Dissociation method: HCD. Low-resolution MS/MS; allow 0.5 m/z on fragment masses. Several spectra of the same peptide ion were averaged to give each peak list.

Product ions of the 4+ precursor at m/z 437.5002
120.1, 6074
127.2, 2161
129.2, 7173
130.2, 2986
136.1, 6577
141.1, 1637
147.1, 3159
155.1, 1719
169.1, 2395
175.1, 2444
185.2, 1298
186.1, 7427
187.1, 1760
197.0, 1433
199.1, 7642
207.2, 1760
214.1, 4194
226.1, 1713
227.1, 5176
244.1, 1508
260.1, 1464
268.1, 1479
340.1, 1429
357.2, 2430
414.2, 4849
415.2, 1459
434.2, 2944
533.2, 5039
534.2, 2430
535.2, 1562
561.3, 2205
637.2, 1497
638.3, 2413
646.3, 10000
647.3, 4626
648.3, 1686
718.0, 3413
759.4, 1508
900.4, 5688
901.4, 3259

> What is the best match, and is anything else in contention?
VNVYDKKPELFGPLK (confidence 99%)

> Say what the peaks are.
120.1: F immonium
136.1: Y immonium
147.1: y1
186.1: a2
197.0: b2-NH3
214.1: b2
260.1: y2
340.1: y3-NH3
357.2: y3
414.2: y4
415.2: y4 iso1
561.3: y5
718.0: y12^2
900.4: y8
901.4: y8 iso1

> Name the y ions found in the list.
y1, y2, y3, y4, y5, y8 and y12.

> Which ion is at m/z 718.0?
mz=718.0; ion=y12^2; description=the last 12 residues (YDKKPELFGPLK), charge 2+